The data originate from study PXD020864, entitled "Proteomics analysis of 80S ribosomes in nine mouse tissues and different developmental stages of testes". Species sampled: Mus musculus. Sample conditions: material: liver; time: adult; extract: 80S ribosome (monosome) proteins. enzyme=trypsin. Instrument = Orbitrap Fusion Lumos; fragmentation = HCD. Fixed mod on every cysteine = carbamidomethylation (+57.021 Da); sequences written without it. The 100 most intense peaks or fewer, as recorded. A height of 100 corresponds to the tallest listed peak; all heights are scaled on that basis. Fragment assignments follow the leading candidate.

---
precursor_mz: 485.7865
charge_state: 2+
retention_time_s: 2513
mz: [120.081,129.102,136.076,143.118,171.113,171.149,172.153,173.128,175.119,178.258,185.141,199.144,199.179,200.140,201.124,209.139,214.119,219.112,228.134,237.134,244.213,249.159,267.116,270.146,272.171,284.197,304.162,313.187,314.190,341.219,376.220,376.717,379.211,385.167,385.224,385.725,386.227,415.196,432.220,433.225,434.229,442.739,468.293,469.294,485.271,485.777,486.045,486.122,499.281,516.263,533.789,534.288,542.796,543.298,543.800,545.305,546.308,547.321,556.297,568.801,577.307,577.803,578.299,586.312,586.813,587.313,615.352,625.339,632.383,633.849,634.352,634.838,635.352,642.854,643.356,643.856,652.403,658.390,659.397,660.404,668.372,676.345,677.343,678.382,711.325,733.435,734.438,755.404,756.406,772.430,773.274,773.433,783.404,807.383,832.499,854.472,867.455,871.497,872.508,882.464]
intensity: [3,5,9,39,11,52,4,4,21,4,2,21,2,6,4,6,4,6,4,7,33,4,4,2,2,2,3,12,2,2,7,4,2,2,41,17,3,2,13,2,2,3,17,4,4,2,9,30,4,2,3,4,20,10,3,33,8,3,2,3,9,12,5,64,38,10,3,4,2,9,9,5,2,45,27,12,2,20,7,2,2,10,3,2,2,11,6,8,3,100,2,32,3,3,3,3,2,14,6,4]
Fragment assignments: y_1 (175.12) | y_2 (304.16) | y_3 (432.22) | y_4 (545.31) | y_5 (658.39) | y_6 (772.43) | y_7 (871.50) | b_2 (199.14) | b_3 (313.19) | y_3-17 (415.20) | y_6-17 (755.40) | y_7-17 (854.47) | a_2 (171.15) | int NLL (341.22) | a_2 13C (172.15) | b_3 13C (314.19) | y_3 13C (433.23) | y_4 13C (546.31) | y_5 13C (659.40) | y_5 13C2 (660.40) | y_6-17 13C (756.41) | y_6 13C (773.43)
Shortlist:
1. VVNLLQER (99%)
Modifications: none; Monoisotopic mass: 969.5607 Da; Explained intensity: 35%; Cleavages seen: 7 of 7; Neutral mass: 969.558 Da; Residues whose order the peaks leave open: none